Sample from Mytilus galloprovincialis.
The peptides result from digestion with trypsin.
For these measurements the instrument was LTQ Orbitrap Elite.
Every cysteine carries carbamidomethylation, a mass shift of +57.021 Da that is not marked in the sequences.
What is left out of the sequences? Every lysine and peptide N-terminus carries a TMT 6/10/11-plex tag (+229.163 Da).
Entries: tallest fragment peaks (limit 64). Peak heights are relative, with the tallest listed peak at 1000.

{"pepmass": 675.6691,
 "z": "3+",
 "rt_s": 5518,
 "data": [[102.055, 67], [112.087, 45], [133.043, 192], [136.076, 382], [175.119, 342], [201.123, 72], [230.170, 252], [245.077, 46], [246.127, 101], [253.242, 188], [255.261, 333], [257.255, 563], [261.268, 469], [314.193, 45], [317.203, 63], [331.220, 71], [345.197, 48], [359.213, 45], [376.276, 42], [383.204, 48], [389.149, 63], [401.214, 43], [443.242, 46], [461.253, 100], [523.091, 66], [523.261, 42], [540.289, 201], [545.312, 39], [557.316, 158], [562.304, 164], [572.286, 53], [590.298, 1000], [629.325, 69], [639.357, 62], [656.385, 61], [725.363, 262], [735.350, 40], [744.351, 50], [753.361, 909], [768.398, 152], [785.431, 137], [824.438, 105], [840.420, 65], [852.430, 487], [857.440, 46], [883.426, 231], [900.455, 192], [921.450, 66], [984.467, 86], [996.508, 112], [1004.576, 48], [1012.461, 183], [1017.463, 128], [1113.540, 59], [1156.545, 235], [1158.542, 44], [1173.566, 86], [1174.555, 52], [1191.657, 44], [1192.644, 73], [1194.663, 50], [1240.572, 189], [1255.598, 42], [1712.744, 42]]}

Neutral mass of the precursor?
The neutral mass is 2023.985 Da, from (m/z − 1.00728) × 3.

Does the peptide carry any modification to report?
The answer is no.

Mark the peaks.
102.06 is E immonium; 112.09 is R-NH3 immonium; 133.04 is C(cam) immonium; 136.08 is Y immonium; 175.12 is y(1)+; 230.17 is whole tag; 245.08 is DE internal; 314.19 is y(2)-NH3+; 317.20 is b(1)+; 331.22 is y(2)+; 383.20 is PER internal; 389.15 is CID internal; 443.24 is b(3)-H2O+; 461.25 is b(3)+; 540.29 is y(4)-NH3+; 557.32 is y(4)+; 562.30 is a(4)+; 572.29 is b(4)-H2O+; 590.30 is b(4)+; 639.36 is y(5)-NH3+; 656.39 is y(5)+; 725.36 is a(5)+; 735.35 is b(5)-H2O+; 753.36 is b(5)+; 768.40 is y(6)-NH3+; 785.43 is y(6)+; 824.44 is a(6)+; 852.43 is b(6)+; 883.43 is y(7)-NH3+; 900.46 is y(7)+; 984.47 is a(7)+; 996.51 is y(8)-NH3+; 1012.46 is b(7)+; 1156.55 is y(9)-NH3+; 1173.57 is y(9)+; 1240.57 is b(9)+

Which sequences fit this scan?
SGSEYVCIDEVPERR
Reliability: 99%
Close rivals: nothing close

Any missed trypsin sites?
1 in total, after R14.

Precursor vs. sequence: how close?
The mass error is +0.9 ppm, as the calculated m/z is 675.6685.

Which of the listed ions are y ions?
y1, y2, y4, y5, y6, y7 and y9.

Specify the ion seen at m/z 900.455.
That peak, m/z 900.455, is y(7)+: the last 7 residues (DEVPERR), charge 1+.